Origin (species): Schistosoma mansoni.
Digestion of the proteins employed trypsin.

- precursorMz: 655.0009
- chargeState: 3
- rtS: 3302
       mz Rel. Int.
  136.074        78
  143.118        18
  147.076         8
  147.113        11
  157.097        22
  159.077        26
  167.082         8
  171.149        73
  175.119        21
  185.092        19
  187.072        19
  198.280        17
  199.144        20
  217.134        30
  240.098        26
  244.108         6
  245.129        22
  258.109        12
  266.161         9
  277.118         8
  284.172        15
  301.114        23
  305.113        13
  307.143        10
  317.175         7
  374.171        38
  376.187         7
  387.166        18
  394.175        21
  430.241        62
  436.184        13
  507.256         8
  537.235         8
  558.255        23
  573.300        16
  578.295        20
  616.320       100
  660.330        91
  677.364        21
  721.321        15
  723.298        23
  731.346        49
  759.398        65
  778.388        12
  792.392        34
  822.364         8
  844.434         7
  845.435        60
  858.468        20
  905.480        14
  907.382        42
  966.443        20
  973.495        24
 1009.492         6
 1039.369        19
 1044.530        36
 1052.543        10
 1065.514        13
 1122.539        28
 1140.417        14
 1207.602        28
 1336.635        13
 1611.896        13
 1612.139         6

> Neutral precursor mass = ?
Taking the proton mass 1.00728 off the m/z and then multiplying by 3 gives 1961.981 Da.

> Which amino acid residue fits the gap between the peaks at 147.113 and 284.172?
The match is histidine (H): gap 137.059, residue mass 137.059.

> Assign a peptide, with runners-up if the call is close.
VVPSPFEYADVVSSTTHK
Assignment confidence: 0.99

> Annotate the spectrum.
Imm-Y 136.074 | y1 147.113 | a2 171.149 | b2 199.144 | y2-H2O 266.161 | y2 284.172 | PFE internal 374.171 | PFEY internal 537.235 | PSPFE internal 558.255 | y5 573.300 | y6 660.330 | PSPFEY internal 721.321 | PFEYAD internal 723.298 | y7 759.398 | y8 858.468 | y9 973.495 | y10 1044.530 | y11 1207.602 | y12 1336.635
Probably co-isolated: DAGGYIDWPTGR, 2+, precursor 654.30. Ions: y1 175.119 | b2 187.072 | b4 301.114 | y4 430.241 | y5 616.320 | y6 731.346 | y7 844.434